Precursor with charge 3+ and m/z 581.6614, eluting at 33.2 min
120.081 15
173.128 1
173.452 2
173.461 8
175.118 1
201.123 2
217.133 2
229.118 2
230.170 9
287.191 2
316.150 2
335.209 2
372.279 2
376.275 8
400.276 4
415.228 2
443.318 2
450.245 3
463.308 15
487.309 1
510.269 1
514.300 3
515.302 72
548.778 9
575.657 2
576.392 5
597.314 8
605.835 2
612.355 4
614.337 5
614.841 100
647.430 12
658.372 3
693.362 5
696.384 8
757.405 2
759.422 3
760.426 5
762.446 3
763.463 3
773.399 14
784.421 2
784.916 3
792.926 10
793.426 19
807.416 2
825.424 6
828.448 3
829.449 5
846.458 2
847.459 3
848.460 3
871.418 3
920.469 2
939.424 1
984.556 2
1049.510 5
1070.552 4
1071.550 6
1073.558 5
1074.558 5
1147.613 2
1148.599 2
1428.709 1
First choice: (+229.16)-GVEPPAEEELSK(+229.16) - 0.85
Modifications: a TMT 6/10/11-plex tag on the N-terminus and a TMT 6/10/11-plex tag on K12 | Formula: C71[13C]8H129N15[15N]2O26 | Mass error: +6.9 ppm | Matched intensity: 50% | Cleavages seen: 6 of 11 | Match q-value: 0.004 | Organism: Homo sapiens | Observed mass: 1741.962 Da | Stretches of unproven order: V2-E3, P5-E9
Assigned peaks: 173.128 (int(LS-CO)), 201.123 (int(LS)), 229.118 (int(VE)), 230.170 (cleaved tag), 287.191 (b1), 376.275 (y1), 463.308 (y2), 487.309 (a3), 515.302 (b3), 575.657 (precursor-H2O(3+)), 576.392 (y3), 605.835 (y9-H2O(2+)), 612.355 (b4), 614.841 (y9(2+))
Looks chimeric with: (+229.16)-LGSGNDFEVFFQR (3+), giving 175.118 (y1), 400.276 (b2), 450.245 (y3), 597.314 (y4), 658.372 (b5), 696.384 (y5), 773.399 (b6), 825.424 (y6), 920.469 (b7), 1049.510 (b8)

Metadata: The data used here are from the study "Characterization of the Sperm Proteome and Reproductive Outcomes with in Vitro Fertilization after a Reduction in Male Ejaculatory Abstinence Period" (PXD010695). The sample was obtained from Homo sapiens. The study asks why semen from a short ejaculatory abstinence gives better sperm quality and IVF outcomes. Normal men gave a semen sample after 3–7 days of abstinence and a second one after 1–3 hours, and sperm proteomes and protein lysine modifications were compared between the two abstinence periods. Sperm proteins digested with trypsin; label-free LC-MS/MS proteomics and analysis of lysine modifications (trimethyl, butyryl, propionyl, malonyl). Experimental condition: material: sperm from semen; clinical group: normal. The protease here was trypsin. Fragmentation was carried out by HCD, with Orbitrap Fusion as the instrument.